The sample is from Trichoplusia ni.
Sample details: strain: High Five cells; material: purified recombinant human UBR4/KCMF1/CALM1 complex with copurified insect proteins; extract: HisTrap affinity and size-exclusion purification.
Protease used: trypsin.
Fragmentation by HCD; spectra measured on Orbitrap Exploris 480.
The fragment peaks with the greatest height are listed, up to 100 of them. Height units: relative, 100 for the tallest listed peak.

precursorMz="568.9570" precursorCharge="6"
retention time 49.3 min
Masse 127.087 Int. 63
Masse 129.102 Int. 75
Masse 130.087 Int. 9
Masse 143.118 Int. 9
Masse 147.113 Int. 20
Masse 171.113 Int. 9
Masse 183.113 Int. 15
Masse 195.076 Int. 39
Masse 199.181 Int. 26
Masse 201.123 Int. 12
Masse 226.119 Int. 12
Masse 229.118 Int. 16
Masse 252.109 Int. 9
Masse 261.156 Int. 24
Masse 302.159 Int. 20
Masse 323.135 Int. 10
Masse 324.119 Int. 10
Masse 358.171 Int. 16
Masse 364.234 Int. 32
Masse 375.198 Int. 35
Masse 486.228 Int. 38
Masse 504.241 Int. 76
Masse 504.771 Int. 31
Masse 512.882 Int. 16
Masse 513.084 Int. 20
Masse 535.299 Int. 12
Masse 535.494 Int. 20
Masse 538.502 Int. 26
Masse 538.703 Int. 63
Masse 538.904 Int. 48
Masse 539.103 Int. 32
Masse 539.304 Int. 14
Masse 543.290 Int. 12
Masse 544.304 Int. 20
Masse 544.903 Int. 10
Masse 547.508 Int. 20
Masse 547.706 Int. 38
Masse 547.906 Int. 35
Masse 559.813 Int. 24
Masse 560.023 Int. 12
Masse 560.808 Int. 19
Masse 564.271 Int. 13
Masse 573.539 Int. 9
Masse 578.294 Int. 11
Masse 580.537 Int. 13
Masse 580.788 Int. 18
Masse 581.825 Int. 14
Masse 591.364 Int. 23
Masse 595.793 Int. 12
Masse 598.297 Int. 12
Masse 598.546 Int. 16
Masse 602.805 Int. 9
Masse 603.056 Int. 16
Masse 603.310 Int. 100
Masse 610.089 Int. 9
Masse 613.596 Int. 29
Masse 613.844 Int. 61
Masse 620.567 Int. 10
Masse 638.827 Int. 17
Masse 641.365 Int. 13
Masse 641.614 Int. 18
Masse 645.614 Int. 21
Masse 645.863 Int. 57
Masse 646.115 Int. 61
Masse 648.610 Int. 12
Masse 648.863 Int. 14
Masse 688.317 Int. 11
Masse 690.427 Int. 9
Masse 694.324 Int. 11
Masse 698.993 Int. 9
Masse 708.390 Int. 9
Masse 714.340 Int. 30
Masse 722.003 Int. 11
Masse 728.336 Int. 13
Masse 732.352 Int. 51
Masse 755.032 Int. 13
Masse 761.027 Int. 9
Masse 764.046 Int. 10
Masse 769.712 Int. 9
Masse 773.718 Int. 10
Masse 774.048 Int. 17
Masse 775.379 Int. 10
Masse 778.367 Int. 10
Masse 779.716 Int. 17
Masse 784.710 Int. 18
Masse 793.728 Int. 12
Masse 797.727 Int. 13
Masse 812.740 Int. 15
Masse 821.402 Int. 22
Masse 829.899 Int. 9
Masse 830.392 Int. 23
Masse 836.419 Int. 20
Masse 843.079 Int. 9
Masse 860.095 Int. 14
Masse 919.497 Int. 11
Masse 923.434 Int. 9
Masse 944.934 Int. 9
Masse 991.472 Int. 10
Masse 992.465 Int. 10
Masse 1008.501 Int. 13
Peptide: LIHNLVNDQH[Carbamidomethyl]TNSDHKPTNTVAAVEVENNK [low, 40%]; else LIHNLVNDQHTNSDH[Carbamidomethyl]KPTNTVAAVEVENNK [very low, 15%]; else LIHNLVNDQHTNSD[Carbamidomethyl]HKPTNTVAAVEVENNK [very low, 5%]
Fragment assignments under the best match: y1-18 129.10, y1-17 130.09, y1 147.11, a2 199.18, y2 261.16, y5^2 302.16, y3-17 358.17, b3 364.23, y3 375.20, y4-18 486.23, y4 504.24, b5 591.36, y5 603.31, b6 690.43, y6-18 714.34, y6 732.35, b20^3 779.72, b21^3 812.74, b14^2 829.90, b22^3 836.42, b23^3 860.10, b8 919.50